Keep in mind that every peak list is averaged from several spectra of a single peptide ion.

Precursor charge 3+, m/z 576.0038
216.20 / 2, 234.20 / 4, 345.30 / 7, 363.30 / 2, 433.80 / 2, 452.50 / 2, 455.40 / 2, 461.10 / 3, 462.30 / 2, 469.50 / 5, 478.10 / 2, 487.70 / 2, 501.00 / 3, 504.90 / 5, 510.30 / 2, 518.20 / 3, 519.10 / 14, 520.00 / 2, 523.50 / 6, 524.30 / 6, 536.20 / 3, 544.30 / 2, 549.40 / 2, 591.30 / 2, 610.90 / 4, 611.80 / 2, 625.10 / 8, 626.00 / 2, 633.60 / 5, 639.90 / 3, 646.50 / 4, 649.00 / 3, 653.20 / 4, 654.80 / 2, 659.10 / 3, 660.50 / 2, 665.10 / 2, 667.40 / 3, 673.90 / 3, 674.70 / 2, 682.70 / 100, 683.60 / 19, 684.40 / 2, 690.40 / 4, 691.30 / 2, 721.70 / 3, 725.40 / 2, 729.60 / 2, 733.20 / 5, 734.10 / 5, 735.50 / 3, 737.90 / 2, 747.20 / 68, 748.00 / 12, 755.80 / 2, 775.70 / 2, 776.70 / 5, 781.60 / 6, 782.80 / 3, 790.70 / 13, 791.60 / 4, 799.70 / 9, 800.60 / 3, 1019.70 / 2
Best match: VRGRGLLNAVVIDESK 0.99
Mods: none
Formula: C74H132N24O23
Monoisotopic mass: 1724.9897 Da
Intensity explained: 52%
Bond coverage: 6 of 15
Protein match: Ornithine aminotransferase car2 (car2, Q9P7L5)
Stretches of unproven order: V1-V10
Fragment matches: [(234.20, "y2 +SK"), (363.30, "y3 +E"), (591.30, "y5 +ID"), (690.40, "y6 +V"), (519.10, "b10^2"), (625.10, "b12^2 +VI"), (682.70, "b13^2 +D"), (747.20, "b14^2 +E"), (790.70, "b15^2 +S"), (691.30, "y6+i")]

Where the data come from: The sample material stems from Schizosaccharomyces pombe. Fragmentation = CID. Low-resolution MS/MS; allow 0.5 m/z on fragment masses.